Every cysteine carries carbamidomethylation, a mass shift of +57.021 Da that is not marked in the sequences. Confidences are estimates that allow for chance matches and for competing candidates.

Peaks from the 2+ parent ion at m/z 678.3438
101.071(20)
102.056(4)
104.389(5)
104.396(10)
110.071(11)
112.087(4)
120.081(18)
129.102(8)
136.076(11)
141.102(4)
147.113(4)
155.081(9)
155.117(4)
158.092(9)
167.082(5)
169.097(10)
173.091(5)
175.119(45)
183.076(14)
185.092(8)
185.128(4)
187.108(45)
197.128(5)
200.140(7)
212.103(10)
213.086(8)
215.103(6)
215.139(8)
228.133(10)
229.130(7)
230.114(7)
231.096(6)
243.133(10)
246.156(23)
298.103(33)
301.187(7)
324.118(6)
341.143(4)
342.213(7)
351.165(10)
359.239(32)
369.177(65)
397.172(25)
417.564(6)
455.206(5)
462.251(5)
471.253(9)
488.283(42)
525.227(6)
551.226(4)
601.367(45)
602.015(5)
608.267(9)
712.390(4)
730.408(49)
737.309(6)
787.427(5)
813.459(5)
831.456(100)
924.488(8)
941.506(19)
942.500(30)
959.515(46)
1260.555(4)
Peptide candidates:
#1 (-17.03)-QADVQTEIELAR - confident
Elemental formula: C57H94N16O22; Source protein: Probable parvulin-type peptidyl-prolyl cis-trans isomerase (BB3803, Q7WCX5); Location: 79-90; Protein's organism: Bordetella bronchiseptica; Neutral mass: 1354.673 Da
Peaks accounted for: {"831.456": "y(7)", "369.177": "a(4)", "730.408": "y(6)", "959.515": "y(8)", "175.119": "y(1)", "187.108": "DV-CO internal", "601.367": "y(5)", "488.283": "y(4)", "298.103": "b(3)", "359.239": "y(3)", "397.172": "b(4)", "246.156": "y(2)", "101.071": "imm Q", "941.506": "y(8)-H2O", "183.076": "b(2)", "212.103": "QT-H2O internal", "243.133": "EI internal", "228.133": "VQ internal", "608.267": "b(6)-H2O", "471.253": "y(4)-NH3", "158.092": "y(1)-NH3", "155.081": "a(2)", "215.139": "EI-CO internal", "213.086": "TE-H2O internal", "230.114": "QT internal", "342.213": "y(3)-NH3", "229.130": "y(2)-NH3", "200.140": "VQ-CO internal", "215.103": "DV internal", "231.096": "TE internal", "737.309": "b(7)-H2O", "525.227": "b(5)", "185.128": "LA internal", "112.087": "imm R-NH3", "102.056": "imm E"}

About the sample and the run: Source organism: Bordetella bronchiseptica. French press lysis; ultracentrifugation into soluble and insoluble fractions; short SDS-PAGE stacking, one gel slice per sample, in-gel trypsin digestion; nanoLC C18 500 mm, 170 min gradient; Q Exactive HCD top-15 DDA. Recorded for this sample: material: cells; medium: Stainer-Scholte medium. Enzyme: trypsin. Spectrometer: Q Exactive.